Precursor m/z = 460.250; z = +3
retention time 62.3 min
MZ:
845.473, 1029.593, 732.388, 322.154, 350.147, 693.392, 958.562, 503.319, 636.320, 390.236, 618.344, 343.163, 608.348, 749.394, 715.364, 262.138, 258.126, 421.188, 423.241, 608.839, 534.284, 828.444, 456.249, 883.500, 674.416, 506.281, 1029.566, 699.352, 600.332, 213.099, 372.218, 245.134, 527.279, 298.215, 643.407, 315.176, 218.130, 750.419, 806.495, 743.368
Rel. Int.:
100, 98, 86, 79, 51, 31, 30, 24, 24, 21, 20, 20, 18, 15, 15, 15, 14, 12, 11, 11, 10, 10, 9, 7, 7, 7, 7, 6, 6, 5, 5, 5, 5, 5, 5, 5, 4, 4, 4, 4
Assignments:
262.138 y2
298.215 internal AII
322.154 a2
343.163 internal IND
350.147 b2
372.218 y3-H2O
390.236 y3
421.188 b3
423.241 y7^2
503.319 y4
600.332 y5-H2O
608.348 y10^2
618.344 y5
715.364 y6-NH3
732.388 y6
828.444 y7-NH3
845.473 y7
958.562 y8
1029.593 y9
Candidates, best first:
- YWAIINDLKDK	near certain
Chemical formula: C65H99N15O18
Monoisotopic mass: 1377.7293 Da
Bond coverage: 9 of 10
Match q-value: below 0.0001

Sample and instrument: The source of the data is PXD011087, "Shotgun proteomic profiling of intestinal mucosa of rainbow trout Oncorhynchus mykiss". The analysed material came from Oncorhynchus mykiss. Experimental condition: material: posterior intestinal mucosa; treatment: Yersinia ruckeri biotype 1 (CSF007-82) bath exposure; time: 3 days post exposure; extract: FASP tryptic digest. Proteins were digested with trypsin. The mass spectrometer used for acquisition was TripleTOF 5600.